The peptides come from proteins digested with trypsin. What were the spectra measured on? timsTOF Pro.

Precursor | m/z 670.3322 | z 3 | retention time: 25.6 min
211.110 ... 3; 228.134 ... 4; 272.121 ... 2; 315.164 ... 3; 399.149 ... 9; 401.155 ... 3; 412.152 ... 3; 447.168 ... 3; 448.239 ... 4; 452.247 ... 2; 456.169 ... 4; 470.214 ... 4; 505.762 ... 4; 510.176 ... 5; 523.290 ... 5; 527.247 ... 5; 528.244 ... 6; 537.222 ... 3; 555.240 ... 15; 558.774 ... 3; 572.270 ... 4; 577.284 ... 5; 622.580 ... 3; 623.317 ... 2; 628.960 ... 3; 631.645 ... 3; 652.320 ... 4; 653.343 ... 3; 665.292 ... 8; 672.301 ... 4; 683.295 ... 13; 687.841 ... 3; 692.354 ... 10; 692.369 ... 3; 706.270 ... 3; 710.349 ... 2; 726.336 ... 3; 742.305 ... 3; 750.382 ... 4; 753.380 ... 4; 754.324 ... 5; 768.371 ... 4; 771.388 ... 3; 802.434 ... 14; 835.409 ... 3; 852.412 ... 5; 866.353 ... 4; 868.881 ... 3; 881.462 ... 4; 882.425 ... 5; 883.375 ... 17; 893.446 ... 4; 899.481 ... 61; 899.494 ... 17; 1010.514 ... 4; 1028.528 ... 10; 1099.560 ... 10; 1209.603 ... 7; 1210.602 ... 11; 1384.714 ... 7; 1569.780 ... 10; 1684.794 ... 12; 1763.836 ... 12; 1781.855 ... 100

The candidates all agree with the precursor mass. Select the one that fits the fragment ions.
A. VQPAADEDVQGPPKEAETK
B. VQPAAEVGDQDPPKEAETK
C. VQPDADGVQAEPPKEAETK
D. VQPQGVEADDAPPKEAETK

C, peptide VQPDADGVQAEPPKEAETK.

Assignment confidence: firm
Annotation:
211.11  b_2-NH3
228.13  b_2
272.12  int. DGV
399.15  int. PDAD
448.24  y_4
452.25  int. EPPK
456.17  int. PDADG
505.76  y_9-H2O++
523.29  int. PPKEA
555.24  int. PDADGV
577.28  y_5
665.29  b_7-H2O
683.30  b_7
692.35  y_13++
802.43  y_7
881.46  y_8-H2O
882.43  y_17-H2O++
899.48  y_8
1010.51  y_9-H2O
1028.53  y_9
1099.56  y_10
1209.60  y_11-H2O
1210.60  y_11-NH3
1569.78  y_15
1684.79  y_16
1763.84  y_17-H2O
1781.86  y_17